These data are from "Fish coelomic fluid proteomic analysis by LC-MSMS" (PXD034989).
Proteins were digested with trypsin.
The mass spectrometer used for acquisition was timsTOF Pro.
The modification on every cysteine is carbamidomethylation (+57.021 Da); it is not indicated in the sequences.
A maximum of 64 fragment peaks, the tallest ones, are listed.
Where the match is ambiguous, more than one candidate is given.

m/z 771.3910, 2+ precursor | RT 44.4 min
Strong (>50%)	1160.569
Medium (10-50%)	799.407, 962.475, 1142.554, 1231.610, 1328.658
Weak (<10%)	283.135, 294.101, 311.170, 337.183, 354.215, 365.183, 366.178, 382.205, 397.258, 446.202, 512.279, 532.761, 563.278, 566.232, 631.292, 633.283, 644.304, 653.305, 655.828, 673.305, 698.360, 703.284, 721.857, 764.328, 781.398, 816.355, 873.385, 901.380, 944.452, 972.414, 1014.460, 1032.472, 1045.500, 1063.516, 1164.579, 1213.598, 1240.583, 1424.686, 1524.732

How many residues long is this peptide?
Length: 13 residues.

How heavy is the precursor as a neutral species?
Computed: 1540.767 Da. Method: (m/z − 1.00728) × 2.

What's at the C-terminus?
Lysine, K.

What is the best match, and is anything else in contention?
1. VNPAPTYTWDHLK [99%]

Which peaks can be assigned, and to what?
| m/z | ion |
|---|---|
| 311.170 | b3 |
| 354.215 | a4 |
| 365.183 | b4-NH3 |
| 366.178 | int DHL |
| 382.205 | b4 |
| 397.258 | y3 |
| 512.279 | y4 |
| 563.278 | b6-NH3 |
| 633.283 | b11-NH3++ |
| 655.828 | y11-H2O++ |
| 698.360 | y5 |
| 721.857 | y12++ |
| 764.328 | int PTYTWD |
| 781.398 | y6-H2O |
| 799.407 | y6 |
| 944.452 | y7-H2O |
| 962.475 | y7 |
| 1045.500 | y8-H2O |
| 1063.516 | y8 |
| 1142.554 | y9-H2O |
| 1160.569 | y9 |
| 1213.598 | y10-H2O |
| 1231.610 | y10 |
| 1328.658 | y11 |
| 1424.686 | y12-H2O |

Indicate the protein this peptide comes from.
Vascular cell adhesion protein 1-like isoform X1 (LOC109068749, A0A9Q9W350, Cyprinus carpio), residues 521 to 533; number of other genes with the same peptide: 1.